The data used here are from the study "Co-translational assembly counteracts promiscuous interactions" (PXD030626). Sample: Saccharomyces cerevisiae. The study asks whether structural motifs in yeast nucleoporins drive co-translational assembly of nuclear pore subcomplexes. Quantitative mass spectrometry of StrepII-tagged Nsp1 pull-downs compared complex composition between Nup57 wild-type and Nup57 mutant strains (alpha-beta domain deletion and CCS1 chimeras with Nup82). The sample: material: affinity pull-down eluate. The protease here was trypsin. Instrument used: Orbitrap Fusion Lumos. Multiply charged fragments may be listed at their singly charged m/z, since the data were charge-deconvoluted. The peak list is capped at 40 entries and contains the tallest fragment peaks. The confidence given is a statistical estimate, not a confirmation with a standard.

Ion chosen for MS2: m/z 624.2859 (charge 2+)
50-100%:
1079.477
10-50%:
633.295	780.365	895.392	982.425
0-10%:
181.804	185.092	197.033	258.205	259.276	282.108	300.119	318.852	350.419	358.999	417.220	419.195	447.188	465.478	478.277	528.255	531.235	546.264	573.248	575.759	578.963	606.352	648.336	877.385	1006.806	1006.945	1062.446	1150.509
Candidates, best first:
- PAPSDFSENQR | 0.99
PTMs: none | Formula: C52H78N16O20 | Theoretical neutral mass: 1246.5578 Da | Matched intensity: 87% | Bonds covered: 8 of 10 | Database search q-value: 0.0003 | Protein: SCF E3 ubiquitin ligase complex F-box protein GRR1 (GRR1, P24814) | Residues: 755-765 | Neutral mass: 1246.557 Da | Stretches of unproven order: N9-R11
Peak labels: 417.220 = y3 | 546.264 = y4 | 633.295 = y5 | 780.365 = y6 | 895.392 = y7 | 982.425 = y8 | 1079.477 = y9 | 1150.509 = y10 | 575.759 = y10^2 | 528.255 = y4-18 | 877.385 = y7-18 | 1062.446 = y9-17 | 531.235 = y9-18^2 | 185.092 = int. PS | 282.108 = int. PSD-18 | 300.119 = int. PSD | 447.188 = int. PSDF